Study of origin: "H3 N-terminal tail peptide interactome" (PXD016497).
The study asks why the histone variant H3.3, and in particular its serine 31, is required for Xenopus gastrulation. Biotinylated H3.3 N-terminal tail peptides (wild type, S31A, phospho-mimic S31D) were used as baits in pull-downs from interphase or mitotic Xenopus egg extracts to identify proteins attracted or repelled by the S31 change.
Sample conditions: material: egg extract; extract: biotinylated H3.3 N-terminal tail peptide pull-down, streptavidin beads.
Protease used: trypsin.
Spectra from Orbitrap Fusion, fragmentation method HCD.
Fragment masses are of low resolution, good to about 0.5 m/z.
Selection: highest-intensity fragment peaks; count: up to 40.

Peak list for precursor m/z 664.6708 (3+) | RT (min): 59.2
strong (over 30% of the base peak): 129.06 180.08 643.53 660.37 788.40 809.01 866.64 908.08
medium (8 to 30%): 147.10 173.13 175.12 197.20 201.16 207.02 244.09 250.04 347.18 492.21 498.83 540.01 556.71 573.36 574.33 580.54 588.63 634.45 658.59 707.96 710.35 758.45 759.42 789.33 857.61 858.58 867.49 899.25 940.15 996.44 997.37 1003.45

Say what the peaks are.
y1 +R 175.12
y3 +AT 347.18
y5 +LL 573.36
y6 +S 660.37
y7 +Q 788.40
y10²⁺ +DAH 556.71
y11²⁺ +R 634.45
y12²⁺ +F 707.96
y14²⁺ +TT 809.01
y15²⁺ +D 866.64
y16²⁺ +M[Oxidation] 940.15
b12²⁺ 710.35
y15-H2O²⁺ 857.61
b8²⁺ or y9²⁺ 498.83
b8 or y9 996.44
y5 iso1 574.33
y7 iso1 789.33

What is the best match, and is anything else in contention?
LM[Oxidation]DTTFRDAHQSLLATR 0.99

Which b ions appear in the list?
b12.

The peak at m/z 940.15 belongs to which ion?
mz=940.15; ion=y16²⁺; description=the last 16 residues (MDTTFRDAHQSLLATR), charge 2+

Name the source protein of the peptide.
Pyruvate carboxylase (LOC108715122, A0A1L8GCZ4), residues 565 to 581 (other genes whose proteins hold it: 1).

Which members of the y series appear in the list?
y1, y3, y5, y6, y7, y10, y11, y12, y14, y15 and y16.